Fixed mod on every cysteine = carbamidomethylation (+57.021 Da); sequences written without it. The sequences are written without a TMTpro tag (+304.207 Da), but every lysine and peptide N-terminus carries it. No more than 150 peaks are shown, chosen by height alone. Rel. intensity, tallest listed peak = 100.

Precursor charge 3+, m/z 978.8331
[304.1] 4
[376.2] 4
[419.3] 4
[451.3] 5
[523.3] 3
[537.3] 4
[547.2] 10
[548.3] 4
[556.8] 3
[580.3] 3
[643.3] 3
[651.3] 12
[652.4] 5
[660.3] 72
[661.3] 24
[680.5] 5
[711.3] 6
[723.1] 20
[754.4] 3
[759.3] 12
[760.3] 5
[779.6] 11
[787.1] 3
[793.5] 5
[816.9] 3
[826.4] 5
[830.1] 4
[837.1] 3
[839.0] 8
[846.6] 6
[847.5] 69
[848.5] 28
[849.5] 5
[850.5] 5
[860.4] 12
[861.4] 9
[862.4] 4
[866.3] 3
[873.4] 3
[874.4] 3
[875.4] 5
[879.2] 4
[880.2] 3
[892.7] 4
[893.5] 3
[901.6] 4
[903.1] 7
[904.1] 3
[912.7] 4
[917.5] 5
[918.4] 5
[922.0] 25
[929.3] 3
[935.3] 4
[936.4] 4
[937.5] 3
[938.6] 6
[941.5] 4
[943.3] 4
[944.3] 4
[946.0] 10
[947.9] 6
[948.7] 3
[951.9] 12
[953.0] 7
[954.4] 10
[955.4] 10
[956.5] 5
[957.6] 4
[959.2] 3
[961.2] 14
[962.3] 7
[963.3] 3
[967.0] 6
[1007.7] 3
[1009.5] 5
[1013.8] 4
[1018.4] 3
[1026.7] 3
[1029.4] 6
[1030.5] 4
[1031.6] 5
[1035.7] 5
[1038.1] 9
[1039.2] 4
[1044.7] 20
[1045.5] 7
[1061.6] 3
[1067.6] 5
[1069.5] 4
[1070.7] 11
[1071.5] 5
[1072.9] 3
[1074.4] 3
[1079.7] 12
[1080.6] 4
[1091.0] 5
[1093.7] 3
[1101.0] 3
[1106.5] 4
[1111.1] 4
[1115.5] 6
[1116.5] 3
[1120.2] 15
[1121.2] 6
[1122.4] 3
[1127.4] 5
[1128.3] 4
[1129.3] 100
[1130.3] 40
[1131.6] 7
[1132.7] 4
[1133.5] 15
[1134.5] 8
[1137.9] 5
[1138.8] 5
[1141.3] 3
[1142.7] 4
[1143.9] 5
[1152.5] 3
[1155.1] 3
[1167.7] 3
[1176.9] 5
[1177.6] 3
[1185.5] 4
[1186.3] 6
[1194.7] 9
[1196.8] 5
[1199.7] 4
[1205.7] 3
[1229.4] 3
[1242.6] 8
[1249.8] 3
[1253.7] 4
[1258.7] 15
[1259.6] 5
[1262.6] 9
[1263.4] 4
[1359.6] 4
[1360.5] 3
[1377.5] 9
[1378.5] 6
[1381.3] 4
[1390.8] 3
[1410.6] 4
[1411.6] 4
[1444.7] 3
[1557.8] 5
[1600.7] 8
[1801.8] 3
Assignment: AFGAPVPSVQWLDEDGTTVLQDER
Confidence in the match: confident, 99%
Next best: -
Mods: only the fixed ones
Chemical formula: C124[13C]7H201N31[15N]2O43
Matched intensity: 50%
Cleavages seen: 18 of 23
Organism: Homo sapiens
Measured neutral mass: 2933.477 Da
Order taken from the database: P5-V6, P7-S8, V9-Q10, Q21-D22, E23-R24
Assignments: y2 at 304.1 | y4 at 547.2 | y5 at 660.3 | y6 at 759.3 | y7 at 860.4 | y8 at 961.2 | y9 at 1018.4 | y10 at 1133.5 | y11 at 1262.6 | y12 at 1377.5 | y14^2+ at 839.0 | y18^2+ at 1044.7 | b1 at 376.2 | b2 at 523.3 | b3 at 580.3 | b4 at 651.3 | b6 at 847.5 | b8 at 1031.6 | b10 at 1258.7 | b11 at 1444.7 | b11^2+ at 723.1 | b12 at 1557.8 | b12^2+ at 779.6 | b14 at 1801.8 | b17^2+ at 1038.1 | b20^2+ at 1194.7 | b18-H2O^2+ at 1079.7 | b19-H2O^2+ at 1129.3 | y4 isotope at 548.3 | b4 isotope at 652.4 | y5 isotope at 661.3 | y6 isotope at 760.3 | b6 isotope at 848.5 | y8 isotope at 962.3 | y10 isotope at 1134.5 | b10 isotope at 1259.6 | y11 isotope at 1263.4 | y12 isotope at 1378.5

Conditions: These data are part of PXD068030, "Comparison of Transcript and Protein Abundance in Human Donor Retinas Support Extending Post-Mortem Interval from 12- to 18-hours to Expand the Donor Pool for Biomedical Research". The sample originates from Homo sapiens. Retina punches were lysed in SDS/TEAB by bead beating and sonication, then S-Trap trypsin digested and TMTpro 16-plex labelled. The mixture was split into 20 online high-pH fractions, then run on low-pH 140-min RP LC on an Orbitrap Eclipse with SPS-MS3. Recorded for this sample: material: retina (macular punch inferior to fovea); mixed in multiplex: post-mortem interval 12 h and 18 h, 7 donors; fraction: high pH fraction 25% acetonitrile. Proteolytic enzyme: trypsin. The instrument in this experiment was Orbitrap Eclipse; ions were fragmented by CID. Fragment masses are of low resolution, good to about 0.5 m/z.